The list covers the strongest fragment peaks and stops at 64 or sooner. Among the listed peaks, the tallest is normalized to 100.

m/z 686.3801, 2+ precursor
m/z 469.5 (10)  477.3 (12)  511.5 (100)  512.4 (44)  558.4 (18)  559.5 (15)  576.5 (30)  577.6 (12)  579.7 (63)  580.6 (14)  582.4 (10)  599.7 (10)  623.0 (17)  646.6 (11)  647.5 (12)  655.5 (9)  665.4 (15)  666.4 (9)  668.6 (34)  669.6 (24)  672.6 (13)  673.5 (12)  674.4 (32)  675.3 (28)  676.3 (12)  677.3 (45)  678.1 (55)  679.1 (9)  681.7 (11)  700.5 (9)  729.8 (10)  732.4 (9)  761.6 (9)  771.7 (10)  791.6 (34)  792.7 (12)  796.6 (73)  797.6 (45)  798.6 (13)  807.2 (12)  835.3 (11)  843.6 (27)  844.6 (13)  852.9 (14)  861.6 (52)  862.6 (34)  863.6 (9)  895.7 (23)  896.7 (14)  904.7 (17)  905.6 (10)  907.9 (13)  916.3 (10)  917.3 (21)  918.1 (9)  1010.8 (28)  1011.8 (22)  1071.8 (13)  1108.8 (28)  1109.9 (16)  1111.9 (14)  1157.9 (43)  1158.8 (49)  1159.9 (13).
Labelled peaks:
477.3: b4
511.5: y5
512.4: y5 iso1
558.4: b5-H2O
576.5: b5
577.6: b5 iso1
579.7: y11++
677.3: prec-H2O++
681.7: y7
796.6: y8
797.6: y8 iso1
843.6: b8-H2O
844.6: b8-H2O iso1
861.6: b8
862.6: b8 iso1
895.7: y9
896.7: y9 iso1
1010.8: y10
1011.8: y10 iso1
1071.8: b10
1157.9: y11
Top hit: TLFDVDGIPIGPK
Confidence: confident
Modified residues: none | Mass error: +0.8 ppm | Backbone bonds with an ion: 7 of 12 | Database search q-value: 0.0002 | Source protein: beta-glucosidase (SELMODRAFT_151109, D8RYS2) | Position in protein: 352-364 | Organism: Selaginella moellendorffii | Stretches of unproven order: T1-L2, G7-I8, P9-I10, G11-K13

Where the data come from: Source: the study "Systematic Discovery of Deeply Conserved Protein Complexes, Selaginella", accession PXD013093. Biological source: Selaginella moellendorffii. Protein digestion was performed with trypsin. The mass spectrometer used for acquisition was Orbitrap Fusion Lumos. Low-resolution MS/MS; allow 0.5 m/z on fragment masses.